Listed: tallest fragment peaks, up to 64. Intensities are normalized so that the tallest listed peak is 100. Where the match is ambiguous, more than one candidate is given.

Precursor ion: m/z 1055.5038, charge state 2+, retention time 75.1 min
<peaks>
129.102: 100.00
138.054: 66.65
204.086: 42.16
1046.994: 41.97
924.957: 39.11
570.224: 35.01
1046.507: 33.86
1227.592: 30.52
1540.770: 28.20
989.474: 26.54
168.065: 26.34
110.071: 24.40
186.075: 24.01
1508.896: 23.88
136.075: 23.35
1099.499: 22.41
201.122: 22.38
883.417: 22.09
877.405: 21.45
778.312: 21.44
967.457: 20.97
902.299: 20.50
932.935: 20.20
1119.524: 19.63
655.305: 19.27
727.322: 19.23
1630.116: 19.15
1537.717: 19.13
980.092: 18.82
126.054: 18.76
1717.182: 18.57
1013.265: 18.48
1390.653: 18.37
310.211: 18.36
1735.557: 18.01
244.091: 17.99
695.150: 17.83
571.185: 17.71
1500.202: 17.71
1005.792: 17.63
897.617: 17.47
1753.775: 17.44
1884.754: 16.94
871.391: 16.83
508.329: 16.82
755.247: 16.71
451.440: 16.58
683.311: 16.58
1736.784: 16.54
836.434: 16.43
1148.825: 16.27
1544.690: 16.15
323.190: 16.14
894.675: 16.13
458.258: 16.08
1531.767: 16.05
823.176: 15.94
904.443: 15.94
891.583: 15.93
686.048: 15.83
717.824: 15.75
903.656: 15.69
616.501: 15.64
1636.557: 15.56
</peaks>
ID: DLKTDFYKDLTSLGHNEN (99%)
Modified residues: none
Formula: C92H140N24O33
Precursor mass error: -4.0 ppm
Share of listed intensity explained: 38%
Protein match: Complement component C6 (C6, P13671)
Protein's organism: Homo sapiens
Annotation:
ion	m/z
imm H	110.07
imm Y	136.08
a2	201.12
y2-H2O	244.09
b4	458.26
y5	570.22
y6	683.31
y8	871.39
y15(2+)	877.41
b7	883.42
b16(2+)	924.96
y16-NH3(2+)	932.94
y9-NH3	967.46
b17(2+)	989.47
precursor-H2O(2+)	1046.51
precursor-NH3(2+)	1046.99
y10	1099.50
y11	1227.59
y12	1390.65
y13	1537.72
b13	1540.77
y15-NH3	1736.78
y15	1753.78

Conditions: Sample source (organism): Homo sapiens. Conditions of this sample: material: tumor tissue; clinical group: clear cell renal cell carcinoma; extract: HLA class II peptides (Tü39 and L243 immunoprecipitation). No protease step here; the peptides were measured undigested. Spectra were recorded on LTQ Orbitrap using HCD fragmentation.